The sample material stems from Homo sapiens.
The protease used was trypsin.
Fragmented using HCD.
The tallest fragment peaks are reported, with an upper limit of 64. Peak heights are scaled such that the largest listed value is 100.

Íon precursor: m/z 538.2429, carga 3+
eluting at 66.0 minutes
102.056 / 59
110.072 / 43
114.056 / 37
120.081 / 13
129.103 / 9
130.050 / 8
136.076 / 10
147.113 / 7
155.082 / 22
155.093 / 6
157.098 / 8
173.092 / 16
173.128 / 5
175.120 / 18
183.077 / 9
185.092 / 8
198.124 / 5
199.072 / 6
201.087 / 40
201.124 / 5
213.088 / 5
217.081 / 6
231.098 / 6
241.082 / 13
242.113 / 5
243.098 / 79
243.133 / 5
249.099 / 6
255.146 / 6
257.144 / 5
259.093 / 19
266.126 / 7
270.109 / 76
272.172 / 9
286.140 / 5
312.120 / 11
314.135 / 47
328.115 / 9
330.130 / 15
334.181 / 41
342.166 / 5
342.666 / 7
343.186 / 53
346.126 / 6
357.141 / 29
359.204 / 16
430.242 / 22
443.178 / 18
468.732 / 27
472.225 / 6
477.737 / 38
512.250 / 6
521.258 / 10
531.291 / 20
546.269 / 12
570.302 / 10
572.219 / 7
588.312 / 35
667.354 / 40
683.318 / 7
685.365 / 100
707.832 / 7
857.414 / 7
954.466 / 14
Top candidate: (ac)-AEAEESPGDPGTASPR (99%)
Calculated monoisotopic mass: 1611.7013 Da | Share of listed intensity explained: 86% | Bond coverage: 14 of 15 | From protein: Protein YIPF6 (YIPF6, Q96EC8) | Species: Homo sapiens | Neutral mass: 1611.707 Da
Fragment ions: 102.056: E immonium, 114.056: b1, 155.082: internal-PG, 157.098: internal-SP-28, 173.092: internal-TA, 175.120: y1, 183.077: internal-EA-18, 185.092: internal-SP, 199.072: internal-ES-18, 201.087: internal-EA, 213.088: internal-DP, 217.081: internal-ES, 231.098: internal-EE-28, 241.082: internal-EE-18, 242.113: internal-SPG, 243.098: b2, 255.146: y2-17, 257.144: y5-18^2, 259.093: internal-EE, 270.109: internal-PGD, 272.172: y2, 286.140: a3, 312.120: internal-EAE-18, 314.135: b3, 328.115: internal-EES-18, 330.130: internal-EAE, 334.181: y7-18^2, 343.186: y7^2, 346.126: internal-EES, 357.141: internal-SPGD, 359.204: y3, 430.242: y4, 443.178: b4, 468.732: y10-18^2, 477.737: y10^2, 512.250: y11-18^2, 521.258: y11^2, 531.291: y5, 570.302: y6-18, 572.219: b5, 588.312: y6, 667.354: y7-18, 685.365: y7, 857.414: y9, 954.466: y10